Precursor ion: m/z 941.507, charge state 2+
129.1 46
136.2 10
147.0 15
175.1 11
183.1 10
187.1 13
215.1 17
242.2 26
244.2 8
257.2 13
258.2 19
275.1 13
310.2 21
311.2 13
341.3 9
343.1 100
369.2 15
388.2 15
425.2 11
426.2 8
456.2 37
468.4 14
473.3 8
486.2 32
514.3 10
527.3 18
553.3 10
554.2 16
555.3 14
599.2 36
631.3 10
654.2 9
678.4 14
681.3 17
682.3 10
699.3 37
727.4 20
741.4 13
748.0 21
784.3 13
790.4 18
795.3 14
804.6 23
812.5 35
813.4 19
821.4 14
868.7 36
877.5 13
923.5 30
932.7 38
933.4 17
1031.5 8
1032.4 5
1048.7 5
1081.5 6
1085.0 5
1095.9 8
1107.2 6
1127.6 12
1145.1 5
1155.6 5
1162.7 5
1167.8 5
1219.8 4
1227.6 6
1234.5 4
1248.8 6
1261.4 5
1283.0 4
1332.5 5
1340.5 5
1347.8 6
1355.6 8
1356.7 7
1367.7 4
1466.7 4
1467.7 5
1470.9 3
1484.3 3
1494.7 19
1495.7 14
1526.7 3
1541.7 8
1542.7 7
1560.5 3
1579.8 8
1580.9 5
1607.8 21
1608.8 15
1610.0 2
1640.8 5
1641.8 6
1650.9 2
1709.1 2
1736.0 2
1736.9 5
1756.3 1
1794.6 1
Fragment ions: 129.1 y1-18, 932.7 p-18^2, 699.3 a7, 868.7 b15^2 or y15-18^2, 242.2 b2, 804.6 b14^2, 748.0 b13^2, 1607.8 b14, 727.4 b7, 258.2 y2-17, 1494.7 b13, 527.3 b5, 933.4 p-17^2, 1608.8 b14 13C, 147.0 y1, 388.2 y3, 821.4 y14^2, 1495.7 b13 13C, 678.4 y11^2, 877.5 y15^2, 275.1 y2, 257.2 y2-18, 1127.6 b10, 136.2 imm. Y, 341.3 b3, 1355.6 y11, 1579.8 a14, 1541.7 y13, 1356.7 y11 13C, 1542.7 y13 13C, 1347.8 b12, 1641.8 y14 13C, 1640.8 y14, 1736.9 y15-17, 1155.6 y9, 1466.7 a13
What it could be:
  KIVADSIRDEYGFLQK - 99%
PTMs: none; Monoisotopic mass: 1880.9996 Da; Share of listed intensity explained: 44%; Backbone bonds with an ion: 10 of 15; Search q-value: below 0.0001; Observed mass: 1880.999 Da; Residues the ladder does not order: A4-D5, S6-I7, R8-E10, Y11-G12

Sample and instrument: The sample is from Xenopus laevis. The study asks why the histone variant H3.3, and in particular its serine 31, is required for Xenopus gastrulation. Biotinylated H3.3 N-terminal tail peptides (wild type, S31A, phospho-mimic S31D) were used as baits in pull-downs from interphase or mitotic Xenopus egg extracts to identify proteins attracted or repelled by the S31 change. Sample conditions: material: egg extract; extract: biotinylated H3.3 N-terminal tail peptide pull-down, streptavidin beads. Digested with trypsin. Run on Orbitrap Fusion, fragmented with HCD. MS2 resolution: low (0.5 m/z tolerance).